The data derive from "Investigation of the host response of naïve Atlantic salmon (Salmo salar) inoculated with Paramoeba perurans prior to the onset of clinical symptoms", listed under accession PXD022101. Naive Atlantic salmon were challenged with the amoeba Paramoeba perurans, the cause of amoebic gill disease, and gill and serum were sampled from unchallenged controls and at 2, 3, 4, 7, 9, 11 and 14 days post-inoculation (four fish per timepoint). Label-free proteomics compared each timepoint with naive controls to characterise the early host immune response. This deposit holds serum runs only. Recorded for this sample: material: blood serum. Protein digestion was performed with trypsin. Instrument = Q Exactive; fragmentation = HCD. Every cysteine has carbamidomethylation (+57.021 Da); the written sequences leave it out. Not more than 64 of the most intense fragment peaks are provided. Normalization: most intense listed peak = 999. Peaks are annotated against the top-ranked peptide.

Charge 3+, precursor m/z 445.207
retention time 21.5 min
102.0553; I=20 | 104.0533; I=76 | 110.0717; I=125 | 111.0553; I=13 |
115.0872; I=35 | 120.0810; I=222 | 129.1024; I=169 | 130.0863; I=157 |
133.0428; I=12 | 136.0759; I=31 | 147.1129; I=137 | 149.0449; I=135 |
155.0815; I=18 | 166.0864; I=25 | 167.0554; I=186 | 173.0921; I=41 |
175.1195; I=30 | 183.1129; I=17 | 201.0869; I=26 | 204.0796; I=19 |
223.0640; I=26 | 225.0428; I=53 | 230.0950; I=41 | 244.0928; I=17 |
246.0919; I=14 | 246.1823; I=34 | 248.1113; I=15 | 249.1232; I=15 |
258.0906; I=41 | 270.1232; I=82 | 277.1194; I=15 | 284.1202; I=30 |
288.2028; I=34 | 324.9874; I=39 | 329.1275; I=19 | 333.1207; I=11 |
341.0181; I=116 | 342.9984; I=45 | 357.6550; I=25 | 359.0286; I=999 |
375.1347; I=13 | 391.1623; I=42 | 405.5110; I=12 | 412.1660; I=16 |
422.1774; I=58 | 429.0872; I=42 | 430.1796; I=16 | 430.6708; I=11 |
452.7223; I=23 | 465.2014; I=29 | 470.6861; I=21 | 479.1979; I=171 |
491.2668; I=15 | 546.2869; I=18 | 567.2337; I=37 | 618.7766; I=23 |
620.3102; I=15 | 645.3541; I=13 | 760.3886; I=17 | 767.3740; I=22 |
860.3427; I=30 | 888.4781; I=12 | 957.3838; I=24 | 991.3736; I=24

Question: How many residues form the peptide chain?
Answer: The peptide has 11 residues.

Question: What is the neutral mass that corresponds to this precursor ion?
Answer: Applying (m/z − 1.00728) × 3 yields 1332.599 Da.

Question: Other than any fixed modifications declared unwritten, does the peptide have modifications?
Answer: No modification to report.

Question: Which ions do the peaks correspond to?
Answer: 102.0553 = E immonium, 104.0533 = M immonium, 110.0717 = H immonium, 120.0810 = F immonium, 129.1024 = y(1)-H2O+, 130.0863 = y(1)-NH3+, 133.0428 = C(cam) immonium, 147.1129 = y(1)+, 230.0950 = a(2)+, 246.1823 = y(2)+, 258.0906 = b(2)+, 284.1202 = b(5)++, 329.1275 = b(3)+, 333.1207 = int CAT, 357.6550 = b(6)++, 375.1347 = int ENM, 391.1623 = int FEN, 412.1660 = b(4)-H2O+, 422.1774 = b(7)++, 430.1796 = b(4)+, 452.7223 = y(7)++, 470.6861 = b(8)-NH3++, 479.1979 = b(8)++, 491.2668 = y(4)+, 567.2337 = b(5)+, 618.7766 = y(10)++, 620.3102 = y(5)+, 767.3740 = y(6)+, 957.3838 = b(8)+

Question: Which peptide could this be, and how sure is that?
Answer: PCATHFENMVK [high]

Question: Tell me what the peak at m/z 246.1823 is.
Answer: m/z: 246.1823 | Ion: y(2)+ | Description: the last 2 residues (VK), charge 1+

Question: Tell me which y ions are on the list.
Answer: y1, y2, y4, y5, y6, y7 and y10.